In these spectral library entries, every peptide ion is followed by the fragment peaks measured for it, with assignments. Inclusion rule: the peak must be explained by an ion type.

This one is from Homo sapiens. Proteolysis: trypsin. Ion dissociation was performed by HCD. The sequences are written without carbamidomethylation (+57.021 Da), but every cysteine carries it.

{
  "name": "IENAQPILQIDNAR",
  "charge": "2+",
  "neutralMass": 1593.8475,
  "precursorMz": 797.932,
  "mz_values": [1352.730,1238.687,1167.649,1150.625,1039.591,1022.566,942.538,829.454,716.370,588.311,575.324,556.274,539.247,538.263,528.279,520.300,475.227,443.190,428.215,400.220,360.200,357.178,315.130,314.147,297.120,244.093,243.134,215.139,200.103,186.088,175.119,158.093],
  "intensity_values": [3,5,9,3,100,2,3,11,8,5,3,5,5,2,1,3,4,3,11,3,5,10,2,8,4,2,8,4,2,4,1,2],
  "ion": ["y12","y11","y10","y10-17","y9","y9-17","y8","y7","y6","y5","y10-18^2","b5","b5-17","b5-18","a5","y9^2","y4","internal-ENAQ","b4","a4","y3","b3","internal-ENA","internal-NAQ","internal-ENA-18","internal-EN","b2","a2","internal-AQ","internal-NA","y1","y1-17"]
}
ID confidence: 0.99

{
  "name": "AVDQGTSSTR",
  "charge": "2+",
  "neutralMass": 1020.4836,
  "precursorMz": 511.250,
  "mz_values": [851.386,834.354,833.377,736.359,719.333,718.348,608.301,590.289,551.279,502.246,450.231,417.683,417.192,363.198,359.678,286.140,244.093,175.119,171.113,143.118,101.071],
  "intensity_values": [100,5,6,33,10,4,76,6,15,5,13,6,5,5,8,7,15,9,34,66,5],
  "ion": ["y8","y8-17","y8-18","y7","y7-17","y7-18","y6","y6-18","y5","precursor-18^2","y4","y8-17^2","y8-18^2","y3","y7-18^2","b3","internal-DQ","y1","b2","a2","imm. Q"]
}
ID confidence: 0.99

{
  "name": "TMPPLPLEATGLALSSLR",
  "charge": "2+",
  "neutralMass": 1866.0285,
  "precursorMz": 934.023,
  "mz_values": [1634.950,1537.898,1440.846,1327.762,1230.706,1117.624,988.581,917.544,817.980,816.495,808.974,769.452,720.926,664.384,540.286,308.198,233.096,211.144,205.101,183.149,175.119],
  "intensity_values": [3,6,2,23,1,2,3,2,100,1,1,1,1,2,1,11,3,1,2,1,1],
  "ion": ["y16","y15","y14","y13","y12","y11","y10","y9","y16^2","y8","y16-18^2","y15^2","y14^2","y13^2","b5","internal-PPL","b2","internal-PL","a2","internal-PL-28","y1"]
}
ID confidence: 0.99

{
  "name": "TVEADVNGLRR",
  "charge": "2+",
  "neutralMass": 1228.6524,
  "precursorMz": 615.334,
  "mz_values": [1055.549,1029.545,1012.519,1011.533,900.502,883.476,829.466,812.439,714.438,697.412,606.824,606.330,598.344,597.293,564.811,516.231,515.277,506.272,501.327,498.221,484.300,450.755,415.237,401.204,357.723,330.167,316.115,298.104,229.119,201.124,201.087,175.119,173.129,112.087],
  "intensity_values": [20,12,29,2,6,14,6,10,14,7,22,17,14,2,5,9,19,2,4,3,5,37,6,4,100,10,4,2,4,29,3,26,42,4],
  "ion": ["b10","y9","y9-17","y9-18","y8","y8-17","y7","y7-17","y6","y6-17","precursor-17^2","precursor-18^2","y5-17","b6-18","y10^2","b5","y9^2","y9-18^2","y4","b5-18","y4-17","y8^2","y7^2","b4","y6^2","b3","internal-EAD","internal-EAD-18","internal-VE","b2","internal-EA","y1","a2","imm. R-17"]
}
ID confidence: 0.99

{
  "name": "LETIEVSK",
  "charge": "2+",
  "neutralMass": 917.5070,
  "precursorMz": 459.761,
  "mz_values": [805.431,787.421,676.389,575.341,462.257,344.182,333.214,326.172,243.134,234.145,215.139,147.113,129.102,102.055],
  "intensity_values": [39,20,100,15,25,27,22,8,45,22,89,11,15,10],
  "ion": ["y7","y7-18","y6","y5","y4","b3","y3","b3-18","b2","y2","a2","y1","y1-18","imm. E"]
}
ID confidence: 0.99

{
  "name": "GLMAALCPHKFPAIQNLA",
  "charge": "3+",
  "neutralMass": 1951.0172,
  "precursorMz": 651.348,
  "mz_values": [1235.691,1226.616,1218.664,1079.548,891.463,882.952,875.953,875.451,825.944,818.432,817.431,754.906,726.417,698.367,557.312,524.284,444.229,373.191,356.194,302.154,282.182,274.123,203.139,185.129,171.113],
  "intensity_values": [51,21,24,22,35,22,100,83,43,41,31,21,20,20,21,21,28,28,23,80,22,53,36,31,99],
  "ion": ["y11","b11","y11-17","b10","y16^2","y16-17^2","b16^2+i","b16^2","y15^2","b15^2","y15-17^2","y13^2","y7","y12^2","b6","internal-PAIQN","b5","b4","internal-IQN","b3","internal-PAI","internal-MAA","y2","y2-18","b2"]
}
ID confidence: 0.99